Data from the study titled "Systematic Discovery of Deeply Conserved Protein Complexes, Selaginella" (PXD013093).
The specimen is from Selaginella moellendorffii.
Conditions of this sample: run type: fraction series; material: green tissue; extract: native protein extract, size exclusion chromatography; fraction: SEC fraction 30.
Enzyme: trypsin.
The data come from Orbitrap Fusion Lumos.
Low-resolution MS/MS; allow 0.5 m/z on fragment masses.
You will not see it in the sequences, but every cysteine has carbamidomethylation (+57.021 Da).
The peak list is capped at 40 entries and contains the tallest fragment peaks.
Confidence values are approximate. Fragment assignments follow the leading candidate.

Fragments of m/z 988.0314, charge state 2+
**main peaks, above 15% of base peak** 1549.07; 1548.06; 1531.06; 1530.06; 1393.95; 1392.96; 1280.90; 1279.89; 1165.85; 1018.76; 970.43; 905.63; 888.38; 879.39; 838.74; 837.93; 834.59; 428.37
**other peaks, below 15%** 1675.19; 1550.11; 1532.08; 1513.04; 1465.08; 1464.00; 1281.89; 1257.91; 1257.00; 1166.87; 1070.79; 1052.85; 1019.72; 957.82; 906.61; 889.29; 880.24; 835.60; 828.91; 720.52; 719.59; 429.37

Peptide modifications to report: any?
Modifications to report: none.

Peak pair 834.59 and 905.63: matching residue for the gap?
Observed 71.04, residue mass 71.04, matched to alanine (A).

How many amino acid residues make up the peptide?
It has 19 residues.

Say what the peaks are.
428.37 → y4
429.37 → y4+i
719.59 → y7
720.52 → y7+i
834.59 → y8
835.60 → y8+i
837.93 → y16²⁺
879.39 → y17-H2O²⁺
888.38 → y17²⁺
905.63 → y9
906.61 → y9+i
957.82 → b9
1018.76 → y10
1019.72 → y10+i
1052.85 → b10-H2O
1070.79 → b10
1165.85 → y11
1166.87 → y11+i
1257.00 → b12
1257.91 → b12+i
1279.89 → y12
1280.90 → y12+i
1392.96 → y13
1393.95 → y13+i
1464.00 → y14
1465.08 → y14+i
1530.06 → b15-H2O
1531.06 → b15-NH3
1532.08 → b15-NH3+i
1548.06 → b15
1549.07 → b15+i

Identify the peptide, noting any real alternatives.
VTTPLALNFLADGSFPPSK
Posterior probability: 0.99

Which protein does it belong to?
Glucan endo-1,3-beta-D-glucosidase (SELMODRAFT_233178, D8S5L2), residues 145 to 163 (shared; other genes: 1).

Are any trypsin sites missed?
The peptide contains none.

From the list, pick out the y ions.
y4, y7, y8, y9, y10, y11, y12, y13, y14, y16 and y17.

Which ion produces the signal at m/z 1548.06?
Assignment for m/z 1548.06: b15, i.e. the first 15 residues (VTTPLALNFLADGSF), charge 1+.